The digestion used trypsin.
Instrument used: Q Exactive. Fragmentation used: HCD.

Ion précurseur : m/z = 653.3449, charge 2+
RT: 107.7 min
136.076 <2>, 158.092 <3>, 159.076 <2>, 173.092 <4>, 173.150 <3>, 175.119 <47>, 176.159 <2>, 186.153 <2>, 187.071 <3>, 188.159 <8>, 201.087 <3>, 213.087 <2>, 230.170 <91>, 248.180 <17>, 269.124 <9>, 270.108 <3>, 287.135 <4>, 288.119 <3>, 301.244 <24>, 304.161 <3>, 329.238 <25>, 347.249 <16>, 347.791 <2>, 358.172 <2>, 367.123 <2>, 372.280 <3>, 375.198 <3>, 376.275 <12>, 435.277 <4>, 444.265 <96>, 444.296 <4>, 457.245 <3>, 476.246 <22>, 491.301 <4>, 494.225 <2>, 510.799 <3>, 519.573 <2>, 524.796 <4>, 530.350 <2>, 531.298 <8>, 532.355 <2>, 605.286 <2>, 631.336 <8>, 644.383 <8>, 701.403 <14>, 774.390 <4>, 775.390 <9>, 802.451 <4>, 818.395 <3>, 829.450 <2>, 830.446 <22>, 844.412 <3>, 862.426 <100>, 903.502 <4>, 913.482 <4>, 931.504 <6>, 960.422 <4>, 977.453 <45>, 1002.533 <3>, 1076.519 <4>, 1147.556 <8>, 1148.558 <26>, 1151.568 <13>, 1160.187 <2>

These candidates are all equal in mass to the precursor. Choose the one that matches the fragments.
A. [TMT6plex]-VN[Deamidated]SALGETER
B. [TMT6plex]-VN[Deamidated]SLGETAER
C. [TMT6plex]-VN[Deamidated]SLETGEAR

[TMT6plex]-VN[Deamidated]SLGETAER, option B. b and y ions matched: 9 for A, 15 for B and 10 for C.

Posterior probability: 99%
Fragment matches: 862.426 y8; 444.265 b2; 230.170 intact tag; 175.119 y1; 977.453 y9; 329.238 b1; 301.244 a1; 830.446 b6; 476.246 y4; 701.403 b5; 775.390 y7; 531.298 b3; 644.383 b4; 287.135 y2-NH3; 960.422 y9-NH3; 173.092 int TA; 802.451 a6; 913.482 b7-H2O; 375.198 y3; 158.092 y1-NH3; 844.412 y8-H2O; 187.071 int GE; 201.087 int AE; 1002.533 b8; 304.161 y2; 270.108 int GET-H2O; 288.119 int GET; 159.076 int GE-CO; 605.286 y5; 358.172 y3-NH3